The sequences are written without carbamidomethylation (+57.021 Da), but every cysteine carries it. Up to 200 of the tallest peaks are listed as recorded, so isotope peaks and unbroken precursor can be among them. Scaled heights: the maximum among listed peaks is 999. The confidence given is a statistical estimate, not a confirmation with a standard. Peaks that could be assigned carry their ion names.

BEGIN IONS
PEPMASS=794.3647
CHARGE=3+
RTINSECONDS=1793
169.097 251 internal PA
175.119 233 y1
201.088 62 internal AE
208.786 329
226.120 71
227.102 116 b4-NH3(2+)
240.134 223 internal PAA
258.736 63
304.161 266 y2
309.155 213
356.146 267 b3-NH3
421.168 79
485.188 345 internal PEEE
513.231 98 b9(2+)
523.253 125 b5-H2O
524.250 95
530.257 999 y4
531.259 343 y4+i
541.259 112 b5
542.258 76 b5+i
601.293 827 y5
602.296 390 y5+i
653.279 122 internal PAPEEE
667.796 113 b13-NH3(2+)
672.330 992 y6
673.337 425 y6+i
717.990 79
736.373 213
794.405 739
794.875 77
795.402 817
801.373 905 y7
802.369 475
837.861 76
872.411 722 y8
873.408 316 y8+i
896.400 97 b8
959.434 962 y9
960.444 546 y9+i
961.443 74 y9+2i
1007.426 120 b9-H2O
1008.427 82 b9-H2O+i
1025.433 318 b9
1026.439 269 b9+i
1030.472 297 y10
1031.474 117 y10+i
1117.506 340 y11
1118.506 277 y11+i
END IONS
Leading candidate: EDKPAPEEEPAASASAEAAPEER (prob. 0.99)
Precursor mass error: +2.4 ppm
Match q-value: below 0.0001
Protein: histidine kinase (RAM_12665, A0A9R0U7W1)
Organism: Amycolatopsis mediterranei

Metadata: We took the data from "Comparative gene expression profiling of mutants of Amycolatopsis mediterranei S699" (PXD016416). Sample organism: Amycolatopsis mediterranei S699. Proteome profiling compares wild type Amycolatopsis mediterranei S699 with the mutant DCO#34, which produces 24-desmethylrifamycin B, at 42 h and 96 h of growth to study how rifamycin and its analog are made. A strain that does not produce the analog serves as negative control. The sample: material: cells. The digesting enzyme was trypsin. Measured on Q Exactive.